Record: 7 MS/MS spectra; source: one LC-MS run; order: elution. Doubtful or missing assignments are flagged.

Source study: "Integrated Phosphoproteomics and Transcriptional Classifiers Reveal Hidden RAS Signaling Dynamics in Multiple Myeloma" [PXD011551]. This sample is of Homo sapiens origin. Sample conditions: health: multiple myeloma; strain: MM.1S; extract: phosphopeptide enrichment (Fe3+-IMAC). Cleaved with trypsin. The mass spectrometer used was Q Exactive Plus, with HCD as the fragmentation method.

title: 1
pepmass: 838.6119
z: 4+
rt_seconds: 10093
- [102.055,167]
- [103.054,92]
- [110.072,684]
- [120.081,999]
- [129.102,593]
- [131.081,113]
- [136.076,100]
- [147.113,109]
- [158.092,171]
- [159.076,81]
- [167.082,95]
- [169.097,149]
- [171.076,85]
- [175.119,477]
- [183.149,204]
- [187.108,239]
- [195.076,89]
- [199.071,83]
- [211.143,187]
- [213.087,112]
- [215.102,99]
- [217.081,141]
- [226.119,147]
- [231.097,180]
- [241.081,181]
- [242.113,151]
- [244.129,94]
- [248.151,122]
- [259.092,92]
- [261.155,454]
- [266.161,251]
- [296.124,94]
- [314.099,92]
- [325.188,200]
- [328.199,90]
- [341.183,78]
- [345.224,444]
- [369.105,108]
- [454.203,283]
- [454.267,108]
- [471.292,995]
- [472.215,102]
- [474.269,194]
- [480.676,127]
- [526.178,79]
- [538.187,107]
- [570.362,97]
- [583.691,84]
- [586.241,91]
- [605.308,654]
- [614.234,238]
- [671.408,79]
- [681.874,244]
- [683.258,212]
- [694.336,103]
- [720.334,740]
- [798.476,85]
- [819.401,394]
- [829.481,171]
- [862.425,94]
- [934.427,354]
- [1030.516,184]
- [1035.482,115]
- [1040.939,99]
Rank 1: HKKPVN(deam)Y(ph)S(ph)QFDHSDSDDDFVSATVPLNK 50% / HKKPVNY(ph)S(ph)Q(deam)FDHSDSDDDFVSATVPLNK 15% / HKKPVNY(ph)S(ph)QFDHSDSDDDFVSATVPLNK at M+1 10% / HKKPVNYS(ph)QFDHS(ph)DSDDDFVSATVPLNK at M+1 5% / anything else 20%
Fragment annotation (top candidate):
imm H 110.072
imm F 120.081
y1-H2O 129.102
y2^2 131.081
imm Y 136.076
y1 147.113
y2-NH3 244.129
b2-H2O 248.151
y2 261.155
b2 266.161
int. PLN 325.188
y4-NH3 454.267
y4 471.292
y5 570.362
y6 671.408
y8 829.481

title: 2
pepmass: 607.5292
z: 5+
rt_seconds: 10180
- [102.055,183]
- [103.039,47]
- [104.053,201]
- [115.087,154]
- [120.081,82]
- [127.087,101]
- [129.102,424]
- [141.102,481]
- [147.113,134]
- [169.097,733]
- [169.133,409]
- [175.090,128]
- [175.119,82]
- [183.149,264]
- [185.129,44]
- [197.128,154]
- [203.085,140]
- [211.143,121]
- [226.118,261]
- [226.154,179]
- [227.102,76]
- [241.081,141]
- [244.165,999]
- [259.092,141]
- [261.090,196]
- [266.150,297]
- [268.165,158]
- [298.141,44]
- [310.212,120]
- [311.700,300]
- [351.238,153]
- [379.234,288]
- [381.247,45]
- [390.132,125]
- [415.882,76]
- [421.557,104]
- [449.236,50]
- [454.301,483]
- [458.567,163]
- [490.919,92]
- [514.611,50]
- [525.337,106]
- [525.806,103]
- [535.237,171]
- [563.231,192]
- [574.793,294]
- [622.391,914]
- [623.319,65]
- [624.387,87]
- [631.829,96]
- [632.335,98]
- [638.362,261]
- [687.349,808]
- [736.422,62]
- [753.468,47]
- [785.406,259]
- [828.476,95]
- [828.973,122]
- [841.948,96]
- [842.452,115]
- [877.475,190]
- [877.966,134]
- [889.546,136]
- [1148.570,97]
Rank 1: ALPHQAPLTARHGLASC(cam)TFNTLSTINLK at M+1 50% / anything else 50%
Fragment annotation:
imm F 120.081
y1-H2O 129.102
y1 147.113
b2 185.129
y4^2 244.165
b12-H2O^2 638.362
y14^2 785.406
b8 828.476
y15^2 841.948
y15^2 13C 842.452
y8 889.546

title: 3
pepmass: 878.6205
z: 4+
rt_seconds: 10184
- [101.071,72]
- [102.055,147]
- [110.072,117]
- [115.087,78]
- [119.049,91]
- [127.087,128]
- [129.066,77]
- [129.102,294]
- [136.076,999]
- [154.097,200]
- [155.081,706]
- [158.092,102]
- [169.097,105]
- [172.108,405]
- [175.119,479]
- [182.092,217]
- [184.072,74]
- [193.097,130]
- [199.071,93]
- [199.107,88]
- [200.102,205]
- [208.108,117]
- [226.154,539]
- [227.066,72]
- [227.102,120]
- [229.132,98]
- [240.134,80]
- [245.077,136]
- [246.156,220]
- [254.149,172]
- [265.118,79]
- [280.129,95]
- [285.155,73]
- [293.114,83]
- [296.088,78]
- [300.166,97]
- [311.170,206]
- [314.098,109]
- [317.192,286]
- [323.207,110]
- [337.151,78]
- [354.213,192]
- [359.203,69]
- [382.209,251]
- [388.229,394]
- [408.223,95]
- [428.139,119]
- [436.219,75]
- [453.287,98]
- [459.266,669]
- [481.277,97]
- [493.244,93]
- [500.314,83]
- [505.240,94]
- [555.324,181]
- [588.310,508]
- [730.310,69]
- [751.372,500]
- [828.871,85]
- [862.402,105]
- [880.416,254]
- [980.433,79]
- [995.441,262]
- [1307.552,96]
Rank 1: QAPGVGAVGGGS(ph)PEREEVGAGYNS(ph)EDEYEAAAAR at M+1 70% / QAPGVGAVGGGS(ph)PEREEVGAGY(ph)NSEDEYEAAAAR at M+1 15% / anything else 15%
Fragment annotation (top candidate):
a1 101.071
imm E 102.055
int. PG-CO 127.087
int. GA 129.066
imm Y 136.076
int. PG 155.081
y1-NH3 158.092
int. AP 169.097
a2 172.108
y1 175.119
b2-H2O 182.092
int. PE-CO 199.107
b2 200.102
int. ED-H2O 227.066
int. PE 227.102
y2-NH3 229.132
int. ED 245.077
y2 246.156
int. PGV 254.149
int. EY-CO 265.118
b3-NH3 280.129
int. GVGA 285.155
int. EY 293.114
y3-NH3 300.166
int. PGVG 311.170
y3 317.192
b4-NH3 337.151
int. PGVGA 382.209
y4 388.229
b5-NH3 436.219
y5 459.266
int. PGVGAV 481.277
b6-NH3 493.244
y6 588.310
y7 751.372
y8-H2O 862.402
y8 880.416
y9 995.441
y12-H3PO4 1307.552

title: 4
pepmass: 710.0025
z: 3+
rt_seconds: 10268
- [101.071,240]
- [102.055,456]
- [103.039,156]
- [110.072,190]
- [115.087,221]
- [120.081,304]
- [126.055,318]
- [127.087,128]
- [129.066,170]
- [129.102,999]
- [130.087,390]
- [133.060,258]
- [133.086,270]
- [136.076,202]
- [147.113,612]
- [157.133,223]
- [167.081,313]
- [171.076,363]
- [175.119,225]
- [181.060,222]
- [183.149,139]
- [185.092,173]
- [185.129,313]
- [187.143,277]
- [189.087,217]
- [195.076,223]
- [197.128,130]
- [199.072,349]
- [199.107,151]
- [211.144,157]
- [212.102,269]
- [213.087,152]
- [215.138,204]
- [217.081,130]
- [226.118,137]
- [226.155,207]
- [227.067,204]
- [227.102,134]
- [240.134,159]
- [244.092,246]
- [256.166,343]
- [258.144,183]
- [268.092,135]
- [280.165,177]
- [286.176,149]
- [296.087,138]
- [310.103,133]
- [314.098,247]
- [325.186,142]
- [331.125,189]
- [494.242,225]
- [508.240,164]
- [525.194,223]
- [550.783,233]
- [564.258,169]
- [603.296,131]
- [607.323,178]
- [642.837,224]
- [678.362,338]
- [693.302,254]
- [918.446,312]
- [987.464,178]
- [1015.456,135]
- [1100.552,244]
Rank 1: ESDQTLAALLS(ph)PKESSGGEK at M+1 85% / anything else 15%
Modified residues: phosphorylation on S11
Formula: C85H144N23O38P
Monoisotopic mass: 2125.9780 Da
Intensity explained: 47%
Fragment annotation:
imm Q 101.071
a1 102.055
y1-H2O 129.102
y1-NH3 130.087
y1 147.113
a2 189.087
b2-H2O 199.072
b2 217.081
int. GGE 244.092
int. LAA 256.166
y2-H2O 258.144
int. TLA 286.176
b3-H2O 314.098
int. SDQ 331.125
y10-H3PO4^2 494.242
y11-H3PO4^2 550.783
y6 564.258
y12-H3PO4^2 607.323
y13-H3PO4^2 642.837
y14-H3PO4^2 678.362
y7 693.302
y9 918.446
y10-H3PO4 987.464
y11-H3PO4 1100.552

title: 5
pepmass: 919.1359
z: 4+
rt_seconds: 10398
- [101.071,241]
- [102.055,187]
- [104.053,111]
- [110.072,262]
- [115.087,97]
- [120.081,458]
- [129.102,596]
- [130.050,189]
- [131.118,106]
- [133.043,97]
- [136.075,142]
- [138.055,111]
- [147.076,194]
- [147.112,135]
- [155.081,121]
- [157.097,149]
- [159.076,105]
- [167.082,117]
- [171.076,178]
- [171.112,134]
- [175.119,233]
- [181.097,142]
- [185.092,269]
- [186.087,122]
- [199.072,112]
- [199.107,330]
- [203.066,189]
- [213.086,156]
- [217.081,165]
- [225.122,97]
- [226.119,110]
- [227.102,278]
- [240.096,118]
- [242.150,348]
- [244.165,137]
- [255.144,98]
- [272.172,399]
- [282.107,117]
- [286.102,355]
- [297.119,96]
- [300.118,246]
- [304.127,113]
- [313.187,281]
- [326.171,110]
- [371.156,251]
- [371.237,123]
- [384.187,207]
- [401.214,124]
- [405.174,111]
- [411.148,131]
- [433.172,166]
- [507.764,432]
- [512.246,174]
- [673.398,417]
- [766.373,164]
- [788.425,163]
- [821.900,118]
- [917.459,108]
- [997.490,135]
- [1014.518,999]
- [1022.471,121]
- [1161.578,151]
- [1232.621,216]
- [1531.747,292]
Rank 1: TDSFSSMTSDSDTTS(ph)PTGQQPSDAFPEDSSKVPR at M+1 25% / TDS(ph)FSSMTSDSDTTSPTGQQPSDAFPEDSSKVPR at M+1 15% / TDSFSS(ph)MTSDSDTTSPTGQQPSDAFPEDSSKVPR at M+1 10% / TDSFSSMTS(ph)DSDTTSPTGQQPSDAFPEDSSKVPR at M+1 10% / anything else 40%
Fragment annotation (top candidate):
imm Q 101.071
imm E 102.055
imm M 104.053
imm F 120.081
int. PS-CO 157.097
int. TG 159.076
int. PS-H2O 167.082
int. PT-CO 171.112
y1 175.119
int. PT-H2O 181.097
int. PS 185.092
int. GQ 186.087
b2-H2O 199.072
int. PT 199.107
int. DS 203.066
b2 217.081
int. QP 226.119
int. PE 227.102
y2-NH3 255.144
y2 272.172
int. PSD-H2O 282.107
b3-H2O 286.102
int. PSD 300.118
int. PSDA 371.156
y3 371.237
int. PTGQ 384.187
b4-H2O 433.172
y9^2 507.764
int. PTGQQ 512.246
y6 673.398
y14^2 766.373
y7 788.425
y15-NH3^2 821.900
y8 917.459
y9-NH3 997.490
y9 1014.518
y10 1161.578
y11 1232.621
y14 1531.747

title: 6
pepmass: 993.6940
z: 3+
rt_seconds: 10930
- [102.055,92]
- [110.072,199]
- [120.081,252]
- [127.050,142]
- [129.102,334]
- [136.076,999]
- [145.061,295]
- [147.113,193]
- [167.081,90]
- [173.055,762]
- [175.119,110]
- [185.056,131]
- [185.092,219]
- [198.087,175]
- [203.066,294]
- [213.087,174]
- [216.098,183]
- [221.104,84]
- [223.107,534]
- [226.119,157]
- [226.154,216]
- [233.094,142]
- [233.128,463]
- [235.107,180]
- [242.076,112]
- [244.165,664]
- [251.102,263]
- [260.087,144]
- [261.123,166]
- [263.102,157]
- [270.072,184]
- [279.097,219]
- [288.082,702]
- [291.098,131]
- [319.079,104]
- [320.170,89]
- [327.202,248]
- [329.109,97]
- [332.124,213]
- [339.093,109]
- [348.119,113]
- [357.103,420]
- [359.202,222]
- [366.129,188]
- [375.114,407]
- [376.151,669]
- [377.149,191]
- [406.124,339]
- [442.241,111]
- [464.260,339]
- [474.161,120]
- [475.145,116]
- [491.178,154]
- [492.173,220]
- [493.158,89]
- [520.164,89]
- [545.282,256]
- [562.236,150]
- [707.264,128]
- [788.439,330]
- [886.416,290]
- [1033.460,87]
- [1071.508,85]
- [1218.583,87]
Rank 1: DGDSYDPYDFS(ph)DTEEEM(ox)PQVHT(ph)PK at M+1 30% / DGDSYDPYDFSDT(ph)EEEM(ox)PQVHT(ph)PK at M+1 30% / DGDSYDPY(ph)DFSDTEEEM(ox)PQVHT(ph)PK at M+1 25%
Fragment annotation (top candidate):
imm E 102.055
imm H 110.072
imm F 120.081
y1-H2O 129.102
imm Y 136.076
a2 145.061
y1 147.113
b2 173.055
int. DS-H2O 185.056
int. DP-CO 185.092
int. DS 203.066
int. DP 213.087
int. SY-CO 223.107
int. PQ 226.119
y2-H2O 226.154
int. SY-H2O 233.094
int. PY-CO 233.128
int. DF-CO 235.107
y2 244.165
int. SY 251.102
a3 260.087
int. PY 261.123
int. DF 263.102
b3-H2O 270.072
int. YD 279.097
b3 288.082
int. HT(ph) 319.079
y3-H3PO4 327.202
int. DSY-H2O 348.119
b4-H2O 357.103
int. DSY 366.129
b4 375.114
int. YDP 376.151
y4-H3PO4 464.260
int. DPYD 491.178
b5-H2O 520.164
y4 562.236
y7-H3PO4 788.439
y7 886.416
y8 1033.460

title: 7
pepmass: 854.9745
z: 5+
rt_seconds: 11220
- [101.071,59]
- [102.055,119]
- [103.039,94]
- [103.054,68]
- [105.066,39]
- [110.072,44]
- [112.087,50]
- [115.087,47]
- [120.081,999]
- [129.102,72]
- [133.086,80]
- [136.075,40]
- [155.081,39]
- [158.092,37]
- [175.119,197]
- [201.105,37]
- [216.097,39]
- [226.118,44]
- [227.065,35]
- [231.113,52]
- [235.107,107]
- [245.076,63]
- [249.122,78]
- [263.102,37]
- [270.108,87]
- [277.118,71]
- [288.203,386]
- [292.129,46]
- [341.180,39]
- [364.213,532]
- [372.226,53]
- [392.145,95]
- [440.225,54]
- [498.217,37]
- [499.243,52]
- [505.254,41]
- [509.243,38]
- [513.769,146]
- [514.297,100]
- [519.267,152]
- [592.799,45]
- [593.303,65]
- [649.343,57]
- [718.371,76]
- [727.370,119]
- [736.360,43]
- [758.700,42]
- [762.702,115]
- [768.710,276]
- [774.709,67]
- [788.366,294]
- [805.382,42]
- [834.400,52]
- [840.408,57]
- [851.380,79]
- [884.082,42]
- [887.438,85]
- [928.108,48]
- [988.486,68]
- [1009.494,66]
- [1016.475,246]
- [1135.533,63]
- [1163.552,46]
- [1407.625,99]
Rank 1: SGFARPGDVEFEDFS(ph)QPMNRAPSDSS(ph)LGTPSDGRPELR at M+2 30% / SGFARPGDVEFEDFS(ph)QPMNRAPSDS(ph)SLGTPSDGRPELR at M+2 25% / SGFARPGDVEFEDFSQPMNRAPS(ph)DSS(ph)LGTPSDGRPELR at M+2 15% / SGFARPGDVEFEDFSQPMNRAPS(ph)DS(ph)SLGTPSDGRPELR at M+2 10% / anything else 20%
Fragment annotation (top candidate):
imm Q 101.071
imm E 102.055
imm R-NH3 112.087
imm F 120.081
int. PG 155.081
y1-NH3 158.092
y1 175.119
int. QP 226.118
int. ED-H2O 227.065
int. DF-CO 235.107
int. ED 245.076
int. EF-CO 249.122
int. DF 263.102
int. PGD 270.108
int. EF 277.118
y2 288.203
b3 292.129
y6^2 364.213
int. FED 392.145
int. GRPE 440.225
int. PGDVE 498.217
int. PMNR 499.243
y9-NH3^2 505.254
y9^2 513.769
y4 514.297
b5 519.267
y11^2 592.799
y11^2 13C 593.303
y12^2 649.343
y14-H3PO4^2 727.370
b8 788.366
b9 887.438
a10 988.486
y9-NH3 1009.494
b10 1016.475
b11 1163.552
b13 1407.625